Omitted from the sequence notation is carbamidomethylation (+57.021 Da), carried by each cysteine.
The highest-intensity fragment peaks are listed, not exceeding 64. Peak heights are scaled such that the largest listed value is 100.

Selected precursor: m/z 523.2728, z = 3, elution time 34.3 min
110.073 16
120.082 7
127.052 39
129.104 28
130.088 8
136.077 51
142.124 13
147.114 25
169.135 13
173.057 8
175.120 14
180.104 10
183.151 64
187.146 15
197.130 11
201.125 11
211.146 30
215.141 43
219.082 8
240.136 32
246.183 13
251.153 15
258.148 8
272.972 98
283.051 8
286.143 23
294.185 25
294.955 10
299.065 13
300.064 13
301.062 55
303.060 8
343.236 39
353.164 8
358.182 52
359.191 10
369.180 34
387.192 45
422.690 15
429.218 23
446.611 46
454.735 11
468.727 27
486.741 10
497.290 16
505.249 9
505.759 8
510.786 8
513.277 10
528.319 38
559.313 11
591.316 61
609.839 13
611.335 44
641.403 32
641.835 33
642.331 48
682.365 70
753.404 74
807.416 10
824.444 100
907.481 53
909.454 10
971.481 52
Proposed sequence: GDITPLM(ox)AAANGGHVK 99%
Monoisotopic mass: 1566.7824 Da | Precursor error: +9.0 ppm | Bond coverage: 11 of 15 | Protein match: Ankyrin repeat domain-containing protein 17 (ANKRD17, O75179) | Residues: 300-315 | Taxon: Homo sapiens | Precursor neutral mass: 1566.797 Da | Residues the ladder does not order: G1-D2, P5-L6, G12-H14
Peak labels: 147.114: y1 | 246.183: y2 | 497.290: y5 | 611.335: y6 | 682.365: y7 | 753.404: y8 | 824.444: y9 | 971.481: y10 | 591.316: y12++ | 641.835: y13++ | 173.057: b2 | 286.143: b3 | 387.192: b4 | 129.104: y1-H2O | 130.088: y1-NH3 | 807.416: y9-NH3 | 907.481: y10-CH4SO | 559.313: y12-CH4SO++ | 609.839: y13-CH4SO++ | 369.180: b4-H2O | 258.148: a3 | 358.182: PLM(ox) internal | 429.218: PLM(ox)A internal | 110.073: Imm-H | 642.331: y13++ isotope

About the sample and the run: This sample is of Homo sapiens origin. The digest was prepared with trypsin. Fragment ions were generated by HCD.